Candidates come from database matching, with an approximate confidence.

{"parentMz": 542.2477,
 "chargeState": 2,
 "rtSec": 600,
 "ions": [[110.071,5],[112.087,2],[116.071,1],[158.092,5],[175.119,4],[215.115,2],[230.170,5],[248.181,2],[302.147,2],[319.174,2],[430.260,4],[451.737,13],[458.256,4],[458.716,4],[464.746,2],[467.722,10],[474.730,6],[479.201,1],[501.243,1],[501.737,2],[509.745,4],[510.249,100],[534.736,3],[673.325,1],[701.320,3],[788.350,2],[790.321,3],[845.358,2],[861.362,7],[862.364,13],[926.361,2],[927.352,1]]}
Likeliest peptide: [TMT6plex]-GGNM[Oxidation]C[Carbamidomethyl]SGR (confidence 90%)
Chemical formula: C37[13C]4H71N14[15N]O15S2
Mass error: +0.8 ppm
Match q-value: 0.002
Neutral mass: 1082.481 Da
Order not fixed by the main ion series: G1-N3, S6-G7
Peak assignments: 112.087 R-NH3 immonium; 158.092 y1-NH3; 175.119 y1; 215.115 y2-NH3; 230.170 cleaved tag; 302.147 y3-NH3; 319.174 y3; 430.260 a3; 458.256 b3; 479.201 y4; 510.249 prec-CH4SO(2+); 701.320 b5-CH4SO

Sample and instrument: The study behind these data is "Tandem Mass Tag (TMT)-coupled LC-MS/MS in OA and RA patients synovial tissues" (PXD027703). The biological source of the sample is Homo sapiens. Conditions of this sample: run type: fraction series; material: synovial tissue; mixed groups: rheumatoid arthritis pools and osteoarthritis pools; extract: high pH reversed-phase peptide fraction. For digestion, trypsin was used. Instrument used: Q Exactive. Fragmentation used: HCD.